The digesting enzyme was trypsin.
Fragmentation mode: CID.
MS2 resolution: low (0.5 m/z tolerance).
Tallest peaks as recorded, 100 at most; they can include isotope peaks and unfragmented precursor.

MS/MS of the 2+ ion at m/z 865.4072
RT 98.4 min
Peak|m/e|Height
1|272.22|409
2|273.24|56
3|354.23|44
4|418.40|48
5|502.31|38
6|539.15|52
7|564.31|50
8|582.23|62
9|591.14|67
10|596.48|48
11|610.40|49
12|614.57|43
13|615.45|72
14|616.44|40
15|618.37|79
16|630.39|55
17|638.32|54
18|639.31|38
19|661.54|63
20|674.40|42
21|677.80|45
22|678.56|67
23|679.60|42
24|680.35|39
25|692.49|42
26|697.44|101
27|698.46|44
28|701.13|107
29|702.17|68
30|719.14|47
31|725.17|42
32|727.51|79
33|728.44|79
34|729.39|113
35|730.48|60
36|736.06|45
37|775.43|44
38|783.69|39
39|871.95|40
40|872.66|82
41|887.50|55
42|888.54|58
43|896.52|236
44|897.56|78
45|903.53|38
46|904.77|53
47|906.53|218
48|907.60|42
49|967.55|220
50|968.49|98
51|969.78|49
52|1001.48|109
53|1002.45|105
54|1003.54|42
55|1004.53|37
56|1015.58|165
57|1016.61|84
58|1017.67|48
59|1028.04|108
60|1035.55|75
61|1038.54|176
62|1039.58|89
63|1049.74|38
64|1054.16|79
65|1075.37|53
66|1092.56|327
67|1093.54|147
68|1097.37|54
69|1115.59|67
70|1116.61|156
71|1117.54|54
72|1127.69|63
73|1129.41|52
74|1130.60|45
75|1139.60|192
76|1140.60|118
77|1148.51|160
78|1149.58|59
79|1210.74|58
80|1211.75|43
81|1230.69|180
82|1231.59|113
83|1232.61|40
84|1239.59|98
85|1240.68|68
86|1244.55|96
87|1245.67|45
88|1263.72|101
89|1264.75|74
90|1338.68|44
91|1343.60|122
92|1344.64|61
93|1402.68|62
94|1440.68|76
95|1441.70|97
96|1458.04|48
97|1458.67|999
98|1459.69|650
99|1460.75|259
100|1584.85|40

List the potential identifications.
IDTHDFEGSIEVDPR 99%

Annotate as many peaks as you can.
272.22 y2; 564.31 b5-H2O; 582.23 b5; 615.45 y5; 701.13 y12^2+; 728.44 y6; 729.39 b6; 730.48 b6 isotope; 872.66 y8; 1001.48 y9; 1002.45 b9; 1003.54 b9 isotope; 1115.59 b10; 1148.51 y10; 1149.58 y10 isotope; 1244.55 b11; 1263.72 y11; 1264.75 y11 isotope; 1343.60 b12; 1344.64 b12 isotope; 1440.68 b13-H2O; 1458.67 b13; 1459.69 b13 isotope

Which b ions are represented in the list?
b5, b6, b9, b10, b11, b12 and b13.